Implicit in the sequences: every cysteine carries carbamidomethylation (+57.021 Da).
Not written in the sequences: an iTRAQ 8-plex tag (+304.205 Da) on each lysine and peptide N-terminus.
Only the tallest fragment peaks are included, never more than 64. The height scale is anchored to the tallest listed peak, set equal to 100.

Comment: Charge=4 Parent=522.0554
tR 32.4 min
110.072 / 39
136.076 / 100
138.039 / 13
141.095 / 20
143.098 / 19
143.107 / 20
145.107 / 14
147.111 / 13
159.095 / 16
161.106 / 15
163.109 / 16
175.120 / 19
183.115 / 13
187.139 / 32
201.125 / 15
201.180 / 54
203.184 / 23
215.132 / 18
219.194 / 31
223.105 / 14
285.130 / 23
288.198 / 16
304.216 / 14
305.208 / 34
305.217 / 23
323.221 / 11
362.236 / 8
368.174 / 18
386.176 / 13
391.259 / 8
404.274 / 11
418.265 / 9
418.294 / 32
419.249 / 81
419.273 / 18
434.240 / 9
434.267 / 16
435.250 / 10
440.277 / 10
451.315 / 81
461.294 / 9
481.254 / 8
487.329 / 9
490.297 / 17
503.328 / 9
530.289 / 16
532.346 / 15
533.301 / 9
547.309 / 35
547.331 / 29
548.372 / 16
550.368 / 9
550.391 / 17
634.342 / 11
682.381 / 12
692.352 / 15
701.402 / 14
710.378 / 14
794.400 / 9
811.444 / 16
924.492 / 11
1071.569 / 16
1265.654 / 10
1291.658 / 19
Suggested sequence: NAGYTIFHTLIVK [firm, 99%]
Modifications: only the fixed ones; Formula: C84[13C]14H157N23[15N]2O24; Share of listed intensity explained: 41%; Cleavages seen: 8 of 12; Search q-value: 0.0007; Protein: Stem 28 kDa glycoprotein (Ahy_B09g095017, A0A444XCQ6); Protein's organism: Arachis hypogaea; Residues the ladder does not order: T5-I6, H8-I11
Assigned peaks:
m/z 110.07: imm. H
m/z 136.08: imm. Y
m/z 305.21: whole tag
m/z 391.26: a1
m/z 419.25: b1
m/z 451.32: y1
m/z 490.30: b2
m/z 530.29: b3-NH3
m/z 547.31: b3
m/z 550.39: y2
m/z 682.38: a4
m/z 692.35: b4-H2O
m/z 710.38: b4
m/z 794.40: b5-NH3
m/z 924.49: b6
m/z 1071.57: b7
m/z 1291.66: b9-H2O

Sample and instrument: Taxon: Arachis hypogaea. Sample conditions: run type: fraction series; material: shell; extract: high-pH reversed-phase peptide fraction; itraq channels: mixed treatment conditions. Proteolysis was carried out with trypsin. Data were collected on TripleTOF 5600.